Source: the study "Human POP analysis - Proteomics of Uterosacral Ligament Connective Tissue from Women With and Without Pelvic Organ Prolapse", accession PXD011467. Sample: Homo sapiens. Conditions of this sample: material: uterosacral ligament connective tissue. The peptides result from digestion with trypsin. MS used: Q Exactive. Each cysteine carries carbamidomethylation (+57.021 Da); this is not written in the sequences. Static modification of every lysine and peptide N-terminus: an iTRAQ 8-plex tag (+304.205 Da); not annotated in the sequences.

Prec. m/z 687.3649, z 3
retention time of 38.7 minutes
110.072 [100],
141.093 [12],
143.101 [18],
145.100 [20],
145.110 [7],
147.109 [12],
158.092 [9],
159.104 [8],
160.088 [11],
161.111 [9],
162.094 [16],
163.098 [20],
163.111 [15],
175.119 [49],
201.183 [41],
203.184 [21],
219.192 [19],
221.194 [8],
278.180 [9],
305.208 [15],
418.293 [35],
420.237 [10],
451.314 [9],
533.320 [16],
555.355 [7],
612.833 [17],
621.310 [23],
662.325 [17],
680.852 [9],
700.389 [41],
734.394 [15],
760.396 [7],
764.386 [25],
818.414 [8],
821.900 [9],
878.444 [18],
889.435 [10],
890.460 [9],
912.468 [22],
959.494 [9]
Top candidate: IDSSEGVRPDGFAHIR
Estimated probability: 90%
Also possible: none
Monoisotopic mass: 2059.0754 Da; Mass error: -1.2 ppm; Intensity explained: 46%; Backbone bonds with an ion: 7 of 15; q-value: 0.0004; Source protein: Collagen alpha-3(VI) chain (COL6A3, P12111); Position in protein: 1441-1456; Taxon: Homo sapiens
Fragment ions: [(110.072, "imm H"), (158.092, "y(1)-NH3"), (175.119, "y(1)"), (418.293, "b(1)"), (533.320, "b(2)"), (612.833, "y(11)++"), (680.852, "b(10)++"), (700.389, "y(6)"), (764.386, "y(14)++"), (818.414, "b(13)++"), (821.900, "y(15)++"), (912.468, "y(8)")]